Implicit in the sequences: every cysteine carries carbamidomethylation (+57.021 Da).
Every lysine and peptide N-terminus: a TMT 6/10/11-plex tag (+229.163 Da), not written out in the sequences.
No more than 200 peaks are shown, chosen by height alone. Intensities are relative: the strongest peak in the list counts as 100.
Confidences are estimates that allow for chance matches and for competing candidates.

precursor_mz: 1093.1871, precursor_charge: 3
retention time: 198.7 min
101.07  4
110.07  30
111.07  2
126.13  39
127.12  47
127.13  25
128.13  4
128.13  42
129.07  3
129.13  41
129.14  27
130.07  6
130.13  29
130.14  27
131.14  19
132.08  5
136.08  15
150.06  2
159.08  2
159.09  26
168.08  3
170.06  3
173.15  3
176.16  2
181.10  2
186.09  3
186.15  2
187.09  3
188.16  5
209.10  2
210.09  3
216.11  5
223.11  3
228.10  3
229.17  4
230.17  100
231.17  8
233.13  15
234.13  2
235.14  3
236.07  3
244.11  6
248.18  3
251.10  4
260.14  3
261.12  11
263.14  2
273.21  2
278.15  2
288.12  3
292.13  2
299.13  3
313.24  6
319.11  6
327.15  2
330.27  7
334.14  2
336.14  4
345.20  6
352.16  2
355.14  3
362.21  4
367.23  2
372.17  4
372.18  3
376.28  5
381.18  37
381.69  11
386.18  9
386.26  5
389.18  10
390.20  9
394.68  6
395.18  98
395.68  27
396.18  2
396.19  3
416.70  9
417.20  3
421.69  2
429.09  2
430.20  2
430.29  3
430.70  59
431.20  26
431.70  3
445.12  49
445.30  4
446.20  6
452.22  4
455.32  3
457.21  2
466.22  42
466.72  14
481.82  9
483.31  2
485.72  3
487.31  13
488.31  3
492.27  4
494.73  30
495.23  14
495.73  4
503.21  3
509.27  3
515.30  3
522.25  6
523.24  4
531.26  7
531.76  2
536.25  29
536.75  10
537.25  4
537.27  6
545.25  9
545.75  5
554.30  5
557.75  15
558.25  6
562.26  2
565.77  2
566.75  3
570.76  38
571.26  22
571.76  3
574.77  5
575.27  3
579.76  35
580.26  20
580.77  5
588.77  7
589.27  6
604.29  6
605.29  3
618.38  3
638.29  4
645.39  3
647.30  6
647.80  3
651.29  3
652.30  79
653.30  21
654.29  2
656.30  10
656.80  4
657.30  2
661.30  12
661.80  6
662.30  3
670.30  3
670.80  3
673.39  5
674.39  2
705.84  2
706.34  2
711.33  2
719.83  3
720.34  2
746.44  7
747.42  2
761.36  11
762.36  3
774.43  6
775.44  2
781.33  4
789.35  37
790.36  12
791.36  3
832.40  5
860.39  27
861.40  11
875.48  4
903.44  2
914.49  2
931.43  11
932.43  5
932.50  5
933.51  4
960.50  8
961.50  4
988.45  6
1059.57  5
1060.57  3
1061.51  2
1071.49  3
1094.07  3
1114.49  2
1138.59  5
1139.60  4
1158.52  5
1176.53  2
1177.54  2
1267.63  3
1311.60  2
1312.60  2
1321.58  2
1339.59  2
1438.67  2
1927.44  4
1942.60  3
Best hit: CFDHAAGTSYVVGETWEKPYQGWM
Match probability: 99%
Molecular formula: C144[13C]8H215N33[15N]2O42S2
Theoretical neutral mass: 3276.5414 Da
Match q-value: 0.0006
From protein: Fibronectin (FN1, P02751)
Residues: 186-209
Organism: Homo sapiens
Observed mass: 3276.539 Da
Labelled peaks: 150.06 (y(1)), 336.14 (y(2)), 781.33 (y(6)), 1138.59 (y(7)), 1267.63 (y(8)), 390.20 (b(1)), 537.27 (b(2)), 652.30 (b(3)), 789.35 (b(4)), 395.18 (b(4)^2), 860.39 (b(5)), 430.70 (b(5)^2), 931.43 (b(6)), 466.22 (b(6)^2), 988.45 (b(7)), 494.73 (b(7)^2), 545.25 (b(8)^2), 1176.53 (b(9)), 588.77 (b(9)^2), 1339.59 (b(10)), 670.30 (b(10)^2), 1438.67 (b(11)), 719.83 (b(11)^2), 503.21 (y(4)-H2O), 386.18 (b(4)-H2O^2), 421.69 (b(5)-H2O^2), 457.21 (b(6)-H2O^2), 485.72 (b(7)-H2O^2), 1071.49 (b(8)-H2O), 536.25 (b(8)-H2O^2), 1158.52 (b(9)-H2O), 579.76 (b(9)-H2O^2), 1321.58 (b(10)-H2O), 661.30 (b(10)-H2O^2), 362.21 (a(1)), 509.27 (a(2)), 761.36 (a(4)), 832.40 (a(5)), 903.44 (a(6)), 1311.60 (a(10)), 129.07 (int(AG)), 159.08 (int(GT)), 186.09 (int(QG)), 209.10 (int(HA)), 216.11 (int(GW-CO)), 223.11 (int(SY-CO)), 233.13 (int(PY-CO)), 235.14 (int(YV-CO)), 244.11 (int(GW)), 251.10 (int(SY)), 261.12 (int(PY)), 263.14 (int(YV)), 288.12 (int(GET)), 292.13 (int(YQ)), 372.17 (int(QGW)), 389.18 (int(PYQ)), 446.20 (int(PYQG)), 455.32 (int(KP)), 487.31 (int(EK)), 618.38 (int(KPY)), 673.39 (int(WEK)), 746.44 (int(KPYQ)), 747.42 (int(EKPY)), 774.43 (int(TWEK)), 101.07 (imm(Q)), 110.07 (imm(H)), 136.08 (imm(Y)), 159.09 (imm(W)), 230.17 (intact tag), 126.13 (reporter), 127.12 (reporter), 127.13 (reporter), 128.13 (reporter), 128.13 (reporter), 129.13 (reporter), 129.14 (reporter), 130.13 (reporter), 130.14 (reporter), 131.14 (reporter), 111.07 (imm(H) isotope), 231.17 (intact tag isotope), 234.13 (int(PY-CO) isotope), 395.68 (b(4)^2 isotope), 396.19 (b(4)^2 2nd isotope), 431.20 (b(5)^2 isotope), 431.70 (b(5)^2 2nd isotope), 466.72 (b(6)^2 isotope), 488.31 (int(EK) isotope), 495.23 (b(7)^2 isotope), 495.73 (b(7)^2 2nd isotope), 536.75 (b(8)-H2O^2 isotope), 537.25 (b(8)-H2O^2 2nd isotope), 545.75 (b(8)^2 isotope), 580.26 (b(9)-H2O^2 isotope), 580.77 (b(9)-H2O^2 2nd isotope), 589.27 (b(9)^2 isotope), 653.30 (b(3) isotope), 661.80 (b(10)-H2O^2 isotope), 662.30 (b(10)-H2O^2 2nd isotope), 670.80 (b(10)^2 isotope), 674.39 (int(WEK) isotope), 720.34 (b(11)^2 isotope), 762.36 (a(4) isotope), 775.44 (int(TWEK) isotope), 790.36 (b(4) isotope), 791.36 (b(4) 2nd isotope), 861.40 (b(5) isotope), 932.43 (b(6) isotope), 1139.60 (y(7) isotope), 1177.54 (b(9) isotope), 1312.60 (a(10) isotope)

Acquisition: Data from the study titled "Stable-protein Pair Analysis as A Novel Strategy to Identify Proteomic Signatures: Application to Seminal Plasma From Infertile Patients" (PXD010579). Species of origin: Homo sapiens. Cell-free seminal plasma; reduction with TCEP, alkylation with IAA, acetone precipitation, trypsin digestion; TMT 10-plex labelling, C18 clean-up; nano-LC C18 320 min gradient on LTQ-Orbitrap Velos, positive mode, top-50 HCD MS2. Sample details: material: seminal plasma. The digest was prepared with trypsin. Spectra from LTQ Orbitrap Velos, fragmentation method HCD.